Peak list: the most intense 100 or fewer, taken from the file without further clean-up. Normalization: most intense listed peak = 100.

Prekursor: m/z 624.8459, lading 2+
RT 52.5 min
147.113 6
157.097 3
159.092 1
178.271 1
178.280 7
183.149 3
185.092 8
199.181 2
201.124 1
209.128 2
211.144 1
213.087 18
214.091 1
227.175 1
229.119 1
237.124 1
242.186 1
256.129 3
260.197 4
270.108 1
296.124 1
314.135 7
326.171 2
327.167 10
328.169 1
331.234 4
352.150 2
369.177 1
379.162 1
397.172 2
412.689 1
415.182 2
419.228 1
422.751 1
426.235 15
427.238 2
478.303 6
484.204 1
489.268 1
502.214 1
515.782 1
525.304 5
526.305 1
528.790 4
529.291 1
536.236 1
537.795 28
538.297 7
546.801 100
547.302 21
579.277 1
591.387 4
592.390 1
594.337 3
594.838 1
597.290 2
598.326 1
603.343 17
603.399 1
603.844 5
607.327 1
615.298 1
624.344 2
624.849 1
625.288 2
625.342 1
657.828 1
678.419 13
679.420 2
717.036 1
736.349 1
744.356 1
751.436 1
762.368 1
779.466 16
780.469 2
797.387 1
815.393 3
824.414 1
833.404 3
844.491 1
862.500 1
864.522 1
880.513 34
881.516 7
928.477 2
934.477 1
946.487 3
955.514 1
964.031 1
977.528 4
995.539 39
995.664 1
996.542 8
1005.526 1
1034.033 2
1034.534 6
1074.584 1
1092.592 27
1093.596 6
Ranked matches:
1. (carb)-LPDTTSIFALK (confidence 80%)
2. anything else (confidence 20%)
Peak annotations: y1 147.113, b1 157.097, int(PD-CO) 185.092, int(SI) 201.124, int(PD) 213.087, int(PD) 13C 214.091, y2-H2O 242.186, y2 260.197, int(PDT-H2O) 296.124, int(PDT) 314.135, y3 331.234, b3 369.177, int(PDTT) 415.182, int(SIFA) 419.228, y4 478.303, y9-H2O++ 489.268, int(PDTTS) 502.214, y10-H2O++ 537.795, y10-H2O++ 13C 538.297, y10++ 546.801, y10++ 13C 547.302, y5 591.387, y5 13C 592.390, int(PDTTSI) 615.298, precursor++ 624.849, y6 678.419, y6 13C 679.420, y7 779.466, y7 13C 780.469, y8-H2O 862.500, y8 880.513, y8 13C 881.516, y9-H2O 977.528, y9 995.539, y9 13C 996.542, y10-H2O 1074.584, y10 1092.592, y10 13C 1093.596

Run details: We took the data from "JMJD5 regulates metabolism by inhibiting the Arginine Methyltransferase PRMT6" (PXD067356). Organisms in this study: Homo sapiens and Mus musculus. Sample details: genotype: JMJD5 wild type. Protease for the digest: trypsin. Run on Orbitrap Fusion Lumos, fragmented with HCD.